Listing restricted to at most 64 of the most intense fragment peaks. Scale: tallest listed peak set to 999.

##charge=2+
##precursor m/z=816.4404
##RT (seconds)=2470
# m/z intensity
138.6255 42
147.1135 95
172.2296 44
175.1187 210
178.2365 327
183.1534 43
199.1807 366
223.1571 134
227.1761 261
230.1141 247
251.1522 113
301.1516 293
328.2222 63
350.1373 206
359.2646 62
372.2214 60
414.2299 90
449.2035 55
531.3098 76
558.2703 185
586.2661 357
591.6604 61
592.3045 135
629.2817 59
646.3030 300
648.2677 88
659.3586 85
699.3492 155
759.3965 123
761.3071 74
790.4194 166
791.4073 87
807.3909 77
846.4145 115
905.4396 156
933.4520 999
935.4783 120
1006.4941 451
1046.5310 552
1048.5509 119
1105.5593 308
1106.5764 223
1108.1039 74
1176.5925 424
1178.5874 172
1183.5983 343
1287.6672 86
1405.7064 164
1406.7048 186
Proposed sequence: IITQAVTDMQGDLVK
How sure: 0.99
Chemical formula: C70H122N18O24S
Calculated mass: 1630.8600 Da
Mass error: +3.8 ppm
Share of listed intensity explained: 33%
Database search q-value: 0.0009
Protein match: Uncharacterized protein (I4F81_006798, A0ACC3C2R1)
Position in protein: 319-333
Residues the ladder does not order: M9-Q10, G11-D12, L13-V14
Peak identities: y1 147.1135; a2 199.1807; b2 227.1761; int(TQA) 301.1516; b3 328.2222; y3 359.2646; y5 531.3098; y7 790.4194; y8 905.4396; y9 1006.4941; y10 1105.5593; y11 1176.5925; y13 1405.7064; y13 13C 1406.7048

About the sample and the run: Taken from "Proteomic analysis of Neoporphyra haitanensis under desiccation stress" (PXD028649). The sample analysed here came from Pyropia haitanensis. Conditions of this sample: material: thalli; treatment: hydrated (control). Proteins were subjected to digestion with trypsin. Acquisition: HCD on Orbitrap Fusion Lumos.